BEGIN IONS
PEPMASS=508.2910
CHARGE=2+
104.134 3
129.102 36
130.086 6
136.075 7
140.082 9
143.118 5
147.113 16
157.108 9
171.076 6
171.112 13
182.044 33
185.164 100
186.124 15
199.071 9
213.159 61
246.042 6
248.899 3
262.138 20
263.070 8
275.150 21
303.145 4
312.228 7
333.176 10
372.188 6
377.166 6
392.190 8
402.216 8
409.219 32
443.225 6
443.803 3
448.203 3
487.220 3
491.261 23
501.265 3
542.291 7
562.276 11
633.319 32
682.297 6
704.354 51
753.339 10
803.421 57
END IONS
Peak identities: 129.102 is y1-H2O, 130.086 is y1-NH3, 143.118 is internal VA-CO, 147.113 is y1, 171.112 is internal VA, 185.164 is a2, 186.124 is internal GK, 213.159 is b2, 262.138 is y2, 312.228 is b3, 372.188 is internal AGKD, 377.166 is y3, 402.216 is y8++, 562.276 is y5, 633.319 is y6, 704.354 is y7, 803.421 is y8
Assignment: LVVAAGKDDK
Confidence in the match: very strong, 99%
Modifications: none; Calculated mass: 1014.5710 Da; Precursor error: -3.5 ppm; Intensity explained: 66%; Measured neutral mass: 1014.567 Da

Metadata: Enzyme: trypsin. Instrument of acquisition: Q Exactive. Peaks come from MaxQuant's processed lists, in which most multiply charged fragments are given as 1+.